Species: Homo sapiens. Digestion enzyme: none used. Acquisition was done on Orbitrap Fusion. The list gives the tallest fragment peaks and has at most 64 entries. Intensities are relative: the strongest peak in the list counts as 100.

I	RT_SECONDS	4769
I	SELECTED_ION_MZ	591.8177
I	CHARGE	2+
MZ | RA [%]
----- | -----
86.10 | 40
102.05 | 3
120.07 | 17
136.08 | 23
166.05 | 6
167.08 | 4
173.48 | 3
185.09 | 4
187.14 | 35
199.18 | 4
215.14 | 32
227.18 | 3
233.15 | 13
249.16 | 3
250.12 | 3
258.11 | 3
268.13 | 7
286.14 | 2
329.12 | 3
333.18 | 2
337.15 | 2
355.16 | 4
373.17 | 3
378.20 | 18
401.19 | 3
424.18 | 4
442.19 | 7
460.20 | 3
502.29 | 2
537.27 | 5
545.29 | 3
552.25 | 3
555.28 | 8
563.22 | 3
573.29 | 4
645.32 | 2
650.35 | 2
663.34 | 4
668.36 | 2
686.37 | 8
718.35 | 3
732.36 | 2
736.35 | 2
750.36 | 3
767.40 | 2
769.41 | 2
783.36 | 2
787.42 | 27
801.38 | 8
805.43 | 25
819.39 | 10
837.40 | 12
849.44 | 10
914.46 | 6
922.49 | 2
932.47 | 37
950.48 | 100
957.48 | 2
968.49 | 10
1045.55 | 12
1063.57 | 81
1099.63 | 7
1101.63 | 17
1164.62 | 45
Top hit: TLYPSTSSLLT
Confidence in the match: secure
PTMs: none
Formula: C53H87N11O19
Calculated monoisotopic mass: 1181.6180 Da
Precursor mass error: +2.4 ppm
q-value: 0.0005
Protein match: Signal transducing adapter molecule 1 (STAM, Q92783)
Protein positions: 196-206
Precursor neutral mass: 1181.621 Da
Residues the ladder does not order: T1-L2, P4-T6
Fragment ions:
m/z 120.07: y1
m/z 233.15: y2
m/z 805.43: y8
m/z 968.49: y9
m/z 215.14: b2
m/z 378.20: b3
m/z 663.34: b6
m/z 750.36: b7
m/z 837.40: b8
m/z 950.48: b9
m/z 1063.57: b10
m/z 102.05: y1-H2O
m/z 502.29: y5-H2O
m/z 787.42: y8-H2O
m/z 645.32: b6-H2O
m/z 732.36: b7-H2O
m/z 819.39: b8-H2O
m/z 932.47: b9-H2O
m/z 1045.55: b10-H2O
m/z 187.14: a2
m/z 922.49: a9
m/z 167.08: internal PS-H2O
m/z 185.09: internal PS
m/z 199.18: internal LL-CO
m/z 227.18: internal LL
m/z 268.13: internal PST-H2O
m/z 286.14: internal PST
m/z 373.17: internal PSTS
m/z 460.20: internal PSTSS
m/z 573.29: internal PSTSSL
m/z 86.10: immonium L/I
m/z 136.08: immonium Y